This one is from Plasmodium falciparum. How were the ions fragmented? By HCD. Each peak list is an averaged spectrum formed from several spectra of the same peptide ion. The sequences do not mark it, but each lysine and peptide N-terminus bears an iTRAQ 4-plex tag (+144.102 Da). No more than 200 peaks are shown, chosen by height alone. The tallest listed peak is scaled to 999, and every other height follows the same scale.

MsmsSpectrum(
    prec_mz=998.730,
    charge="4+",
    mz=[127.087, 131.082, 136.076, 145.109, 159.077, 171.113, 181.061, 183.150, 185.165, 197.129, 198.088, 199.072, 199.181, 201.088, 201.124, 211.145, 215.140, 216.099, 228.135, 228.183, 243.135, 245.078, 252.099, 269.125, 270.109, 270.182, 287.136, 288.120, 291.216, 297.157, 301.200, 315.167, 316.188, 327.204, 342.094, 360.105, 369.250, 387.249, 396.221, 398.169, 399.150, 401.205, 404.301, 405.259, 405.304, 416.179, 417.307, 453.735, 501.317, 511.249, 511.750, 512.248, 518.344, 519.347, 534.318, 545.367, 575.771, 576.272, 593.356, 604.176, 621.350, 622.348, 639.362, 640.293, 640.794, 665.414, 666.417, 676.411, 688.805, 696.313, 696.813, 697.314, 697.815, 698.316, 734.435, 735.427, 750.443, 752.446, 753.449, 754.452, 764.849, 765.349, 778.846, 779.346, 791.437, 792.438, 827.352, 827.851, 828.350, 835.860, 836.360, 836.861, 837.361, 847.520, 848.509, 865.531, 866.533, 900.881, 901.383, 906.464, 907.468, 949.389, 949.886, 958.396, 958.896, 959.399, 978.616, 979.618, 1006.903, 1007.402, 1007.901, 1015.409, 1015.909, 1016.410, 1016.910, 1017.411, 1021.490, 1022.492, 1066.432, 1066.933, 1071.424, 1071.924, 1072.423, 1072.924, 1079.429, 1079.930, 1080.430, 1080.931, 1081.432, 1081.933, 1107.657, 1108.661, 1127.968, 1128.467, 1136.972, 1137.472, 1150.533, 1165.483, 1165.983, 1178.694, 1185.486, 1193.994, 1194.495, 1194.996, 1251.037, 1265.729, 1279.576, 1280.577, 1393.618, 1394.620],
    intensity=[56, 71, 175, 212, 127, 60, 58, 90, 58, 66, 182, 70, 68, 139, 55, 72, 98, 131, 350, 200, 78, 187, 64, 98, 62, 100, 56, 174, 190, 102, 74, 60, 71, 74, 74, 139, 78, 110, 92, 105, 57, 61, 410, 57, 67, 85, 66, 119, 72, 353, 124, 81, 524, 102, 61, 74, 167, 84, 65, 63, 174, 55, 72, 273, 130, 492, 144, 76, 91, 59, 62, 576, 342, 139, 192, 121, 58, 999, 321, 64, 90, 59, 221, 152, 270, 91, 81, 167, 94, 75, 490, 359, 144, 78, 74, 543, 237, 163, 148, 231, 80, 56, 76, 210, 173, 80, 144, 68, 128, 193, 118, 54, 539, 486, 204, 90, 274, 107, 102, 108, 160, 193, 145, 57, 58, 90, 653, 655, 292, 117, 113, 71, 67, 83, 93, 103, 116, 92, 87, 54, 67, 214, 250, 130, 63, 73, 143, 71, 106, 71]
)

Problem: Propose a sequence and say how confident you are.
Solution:
1. KQMDDDEENYDEDDEIGGLVQSAEIISFNKL - almost certain

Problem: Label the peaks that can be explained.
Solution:
131.082 → int. SA-CO
136.076 → imm(Y)
145.109 → cleaved tag
159.077 → int. SA
171.113 → int. IG
198.088 → int. QS-H2O
201.088 → int. AE
201.124 → int. IS
215.140 → int. EI-CO
216.099 → int. QS
228.135 → int. VQ
243.135 → int. EI
245.078 → int. DE
269.125 → int. QSA-H2O
270.109 → int. SAE-H2O
270.182 → int. GLV
287.136 → int. QSA
288.120 → int. SAE
297.157 → int. VQS-H2O
315.167 → int. VQS
327.204 → int. GGLV
342.094 → int. DDE-H2O
360.105 → int. DDE
387.249 → int. NK
396.221 → b4++
401.205 → int. SAEI
404.301 → y2
405.304 → y2 iso1
416.179 → int. QSAE
417.307 → b1
453.735 → b5++
501.317 → y3-NH3
511.249 → b6++
511.750 → b6++ iso1
512.248 → b6++ iso2
518.344 → y3
519.347 → y3 iso1
534.318 → int. FNK
545.367 → b2
575.771 → b7++
576.272 → b7++ iso1
621.350 → int. SFNK
622.348 → int. SFNK iso1
640.293 → b8++
640.794 → b8++ iso1
665.414 → y4
666.417 → y4 iso1
676.411 → b3
688.805 → b9-NH3++
697.314 → b9++
697.815 → b9++ iso1
698.316 → b9++ iso2
734.435 → y5-H2O
735.427 → y5-H2O iso1
752.446 → y5
753.449 → y5 iso1
754.452 → y5 iso2
778.846 → b10++
779.346 → b10++ iso1
791.437 → b4
792.438 → b4 iso1
827.352 → b11-H2O++
827.851 → b11-NH3++
828.350 → b11-NH3++ iso1
836.360 → b11++
836.861 → b11++ iso1
837.361 → b11++ iso2
847.520 → y6-H2O
848.509 → y6-NH3
865.531 → y6
866.533 → y6 iso1
900.881 → b12++
901.383 → b12++ iso1
906.464 → b5
907.468 → b5 iso1
949.389 → b13-H2O++
949.886 → b13-NH3++
958.396 → b13++
958.896 → b13++ iso1
959.399 → b13++ iso2
978.616 → y7
979.618 → y7 iso1
1006.903 → b14-H2O++
1007.402 → b14-NH3++
1007.901 → b14-NH3++ iso1
1015.909 → b14++
1016.410 → b14++ iso1
1016.910 → b14++ iso2
1017.411 → b14++ iso3
1021.490 → b6
1022.492 → b6 iso1
1071.424 → b15-H2O++
1071.924 → b15-H2O++ iso1
1072.423 → b15-H2O++ iso2
1072.924 → b15-H2O++ iso3
1080.430 → b15++
1080.931 → b15++ iso1
1081.432 → b15++ iso2
1081.933 → b15++ iso3
1107.657 → y8
1108.661 → y8 iso1
1127.968 → b16-H2O++
1128.467 → b16-H2O++ iso1
1136.972 → b16++
1137.472 → b16++ iso1
1150.533 → b7
1165.483 → b17++
1165.983 → b17++ iso1
1178.694 → y9
1185.486 → b18-NH3++
1193.994 → b18++
1194.495 → b18++ iso1
1194.996 → b18++ iso2
1265.729 → y10
1279.576 → b8
1280.577 → b8 iso1
1393.618 → b9
1394.620 → b9 iso1